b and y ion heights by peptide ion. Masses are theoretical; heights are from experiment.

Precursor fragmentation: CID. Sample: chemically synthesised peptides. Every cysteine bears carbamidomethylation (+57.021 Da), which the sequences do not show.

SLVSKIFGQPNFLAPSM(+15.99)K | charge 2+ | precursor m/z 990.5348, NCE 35
1833.957; 8 (b17)
1502.837; 76 (b14)
1465.751; 32 (y13)
1431.799; 24 (b13)
1352.667; 56 (y12)
1318.715; 8 (b12)
1205.598; 56 (y11)
1171.647; 12 (b11)
1148.577; 12 (y10)
1057.604; 4 (b10)
1020.518; 96 (y9)
960.551; 100 (b9)
947.019; 36 (y17++)
923.466; 8 (y8)
917.482; 32 (b17++)
890.477; 8 (y16++)
843.964; 32 (b16++)
840.943; 16 (y15++)
832.493; 24 (b8)
809.423; 20 (y7)
797.427; 12 (y14++)
775.471; 40 (b7)
733.379; 8 (y13++)
716.403; 8 (b13++)
662.354; 16 (y6)
659.861; 4 (b12++)
628.403; 32 (b6)
549.270; 24 (y5)
515.319; 8 (b5)
478.233; 52 (y4)

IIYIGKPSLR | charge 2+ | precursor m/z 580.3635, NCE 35
985.608; 2 (b9)
933.552; 30 (y8)
770.488; 21 (y7)
688.439; 2 (b6)
657.404; 62 (y6)
600.383; 11 (y5)
560.344; 4 (b5)
523.821; 15 (y9++)
503.323; 5 (b4)
472.288; 36 (y4)
467.279; 100 (y8++)
390.239; 28 (b3)
385.748; 8 (y7++)
344.723; 10 (b6++)
329.206; 2 (y6++)
227.175; 11 (b2)
175.119; 2 (y1)

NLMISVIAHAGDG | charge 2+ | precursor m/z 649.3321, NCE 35
1107.598; 11 (b11)
1070.530; 58 (y11)
1050.576; 7 (b10)
979.539; 17 (b9)
939.489; 62 (y10)
842.480; 12 (b8)
826.405; 87 (y9)
771.443; 17 (b7)
739.373; 19 (y8)
658.359; 5 (b6)
640.305; 100 (y7)
611.816; 80 (b12++)
592.311; 13 (y12++)
559.291; 10 (b5)
554.303; 21 (b11++)
535.769; 11 (y11++)
527.221; 46 (y6)
525.792; 8 (b10++)
490.273; 3 (b9++)
472.259; 34 (b4)
470.248; 2 (y10++)
456.184; 30 (y5)
370.190; 5 (y8++)
359.175; 40 (b3)
320.656; 3 (y7++)
319.125; 7 (y4)
248.088; 2 (y3)
228.134; 11 (b2)
191.066; 2 (y2)

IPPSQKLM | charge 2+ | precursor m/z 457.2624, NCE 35
800.433; 3 (y7)
764.466; 4 (b7)
703.381; 65 (y6)
651.382; 3 (b6)
606.328; 2 (y5)
523.287; 1 (b5)
400.720; 100 (y7++)
395.229; 1 (b4)
391.237; 3 (y3)
382.737; 8 (b7++)
352.194; 12 (y6++)
263.142; 2 (y2)
211.144; 17 (b2)
150.058; 1 (y1)

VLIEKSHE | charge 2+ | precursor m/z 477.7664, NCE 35
855.457; 5 (y7)
807.472; 5 (b7)
742.373; 100 (y6)
670.413; 2 (b6)
629.289; 42 (y5)
500.246; 19 (y4)
455.286; 8 (b4)
428.232; 53 (y7++)
404.240; 9 (b7++)
372.151; 84 (y3)
326.244; 6 (b3)
285.119; 4 (y2)
213.160; 38 (b2)
148.060; 2 (y1)

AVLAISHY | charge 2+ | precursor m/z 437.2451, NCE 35
703.377; 100 (y6)
692.409; 21 (b7)
590.293; 48 (y5)
555.350; 5 (b6)
519.256; 44 (y4)
468.318; 21 (b5)
406.172; 27 (y3)
355.234; 36 (b4)
352.192; 42 (y6++)
346.708; 2 (b7++)
319.140; 7 (y2)
284.197; 24 (b3)
182.081; 10 (y1)
171.113; 30 (b2)

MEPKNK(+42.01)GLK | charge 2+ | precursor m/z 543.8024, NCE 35
940.492; 2 (b8)
827.408; 11 (b7)
826.515; 27 (y7)
729.462; 2 (y6)
601.367; 4 (y5)
414.208; 100 (b7++)
261.090; 6 (b2)

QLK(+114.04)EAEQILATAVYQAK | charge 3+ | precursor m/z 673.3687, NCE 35
1238.674; 2 (b10)
1167.637; 2 (b9)
1077.630; 3 (y10)
1054.553; 9 (b8)
964.546; 27 (y9)
945.520; 4 (y16++)
941.469; 5 (b7)
936.497; 11 (b16++)
900.978; 9 (b15++)
888.978; 28 (y15++)
851.462; 63 (y8)
836.949; 21 (b14++)
813.410; 9 (b6)
780.425; 79 (y7)
767.909; 3 (y14++)
755.417; 36 (b13++)
705.883; 26 (b12++)
703.388; 4 (y13++)
684.367; 8 (b5)
679.377; 31 (y6)
619.841; 70 (b10++)
613.330; 14 (b4)
608.340; 100 (y5)
603.348; 3 (y11++)
584.322; 63 (b9++)
539.319; 4 (y10++)
527.780; 23 (b8++)
509.272; 72 (y4)
484.288; 6 (b3)
482.777; 6 (y9++)
471.238; 7 (b7++)
426.235; 5 (y8++)
407.209; 2 (b6++)
390.716; 4 (y7++)
346.208; 15 (y3)
242.648; 3 (b3++)
242.150; 5 (b2)
218.150; 5 (y2)

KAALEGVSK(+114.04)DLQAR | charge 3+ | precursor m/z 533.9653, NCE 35
998.563; 1 (b9)
931.496; 12 (y7)
844.464; 7 (y6)
756.425; 8 (b8)
736.397; 70 (y13++)
713.388; 8 (b13++)
700.878; 25 (y12++)
677.870; 16 (b12++)
669.393; 71 (b7)
665.360; 12 (y11++)
613.841; 10 (b11++)
608.818; 8 (y10++)
602.326; 59 (y5)
570.325; 12 (b6)
557.299; 20 (b10++)
544.296; 11 (y9++)
515.786; 100 (y8++)
513.303; 17 (b5)
499.785; 15 (b9++)
487.299; 40 (y4)
466.251; 92 (y7++)
422.735; 27 (y6++)
384.261; 8 (b4)
378.716; 2 (b8++)
374.215; 27 (y3)
301.666; 1 (y5++)
271.176; 2 (b3)
246.156; 18 (y2)
200.139; 2 (b2)
175.119; 7 (y1)

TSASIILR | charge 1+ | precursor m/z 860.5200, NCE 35
759.472; 45 (y7)
686.408; 39 (b7)
672.440; 82 (y6)
601.403; 67 (y5)
573.324; 96 (b6)
514.371; 55 (y4)
460.240; 100 (b5)
401.287; 45 (y3)
347.156; 37 (b4)
288.203; 25 (y2)
260.124; 4 (b3)

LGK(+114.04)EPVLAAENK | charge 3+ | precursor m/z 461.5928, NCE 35
851.499; 6 (b7)
744.425; 1 (y7)
738.414; 53 (b6)
645.357; 74 (y6)
639.346; 2 (b5)
635.344; 14 (y11++)
606.833; 6 (y10++)
561.811; 4 (b10++)
542.293; 11 (b4)
532.273; 100 (y5)
497.290; 16 (b9++)
485.764; 2 (y9++)
426.253; 90 (b7++)
421.243; 13 (y8++)
413.251; 3 (b3)
390.198; 12 (y3)
372.716; 9 (y7++)
369.711; 65 (b6++)
323.182; 91 (y6++)
320.177; 3 (b5++)
266.640; 12 (y5++)
261.156; 23 (y2)
171.113; 1 (b2)
147.113; 1 (y1)

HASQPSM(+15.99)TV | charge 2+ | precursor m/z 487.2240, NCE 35
856.362; 15 (b8)
755.314; 55 (b7)
678.313; 3 (y6)
608.279; 9 (b6)
550.254; 70 (y5)
521.247; 2 (b5)
453.201; 2 (y4)
428.685; 100 (b8++)
424.194; 64 (b4)
378.161; 2 (b7++)
366.169; 7 (y3)
296.135; 2 (b3)
219.134; 33 (y2)
209.103; 1 (b2)